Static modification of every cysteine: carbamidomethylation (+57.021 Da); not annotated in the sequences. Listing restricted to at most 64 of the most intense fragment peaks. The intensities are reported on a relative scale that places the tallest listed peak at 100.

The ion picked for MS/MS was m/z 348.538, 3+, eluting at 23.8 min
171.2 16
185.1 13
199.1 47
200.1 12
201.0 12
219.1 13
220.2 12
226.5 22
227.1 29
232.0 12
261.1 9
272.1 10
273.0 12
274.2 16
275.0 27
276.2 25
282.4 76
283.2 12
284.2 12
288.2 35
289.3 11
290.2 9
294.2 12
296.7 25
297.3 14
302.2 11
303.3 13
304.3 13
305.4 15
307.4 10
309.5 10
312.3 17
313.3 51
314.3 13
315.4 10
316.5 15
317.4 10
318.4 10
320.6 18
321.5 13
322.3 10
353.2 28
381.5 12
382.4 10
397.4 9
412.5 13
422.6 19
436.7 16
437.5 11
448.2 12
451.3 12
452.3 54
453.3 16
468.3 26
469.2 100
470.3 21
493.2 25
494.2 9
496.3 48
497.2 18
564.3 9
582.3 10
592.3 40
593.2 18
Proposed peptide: NGHLAVVAPR(+10.01)
Reliability: 0.99
Monoisotopic mass: 1042.5911 Da | Share of listed intensity explained: 24% | Bond coverage: 5 of 9 | Protein: Unconventional myosin-Ic (MYO1C, O00159) | Position in protein: 1050-1059 | Organism: Homo sapiens | Neutral mass: 1042.592 Da | Order not shown by the fragments: N1-A5
Peak annotations:
171.2 16 ?
185.1 13 y1
199.1 47 ?
200.1 12 ?
201.0 12 ?
219.1 13 ?
220.2 12 ?
226.5 22 ?
227.1 29 ?
232.0 12 ?
261.1 9 ?
272.1 10 ?
273.0 12 ?
274.2 16 ?
275.0 27 ?
276.2 25 ?
282.4 76 y2
283.2 12 ?
284.2 12 ?
288.2 35 ?
289.3 11 ?
290.2 9 ?
294.2 12 ?
296.7 25 b6++
297.3 14 ?
302.2 11 ?
303.3 13 ?
304.3 13 ?
305.4 15 ?
307.4 10 ?
309.5 10 ?
312.3 17 ?
313.3 51 ?
314.3 13 ?
315.4 10 ?
316.5 15 ?
317.4 10 ?
318.4 10 ?
320.6 18 ?
321.5 13 ?
322.3 10 ?
353.2 28 y3
381.5 12 ?
382.4 10 ?
397.4 9 ?
412.5 13 ?
422.6 19 ?
436.7 16 ?
437.5 11 ?
448.2 12 ?
451.3 12 ?
452.3 54 y4
453.3 16 y4 M+1
468.3 26 ?
469.2 100 ?
470.3 21 ?
493.2 25 b5
494.2 9 b5 M+1
496.3 48 ?
497.2 18 ?
564.3 9 ?
582.3 10 ?
592.3 40 b6
593.2 18 b6 M+1

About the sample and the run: The specimen is from Homo sapiens. The protein sample was treated with trypsin for digestion. Precursors were fragmented using CID; instrument: LTQ Orbitrap Velos. MS2 resolution: low (0.5 m/z tolerance).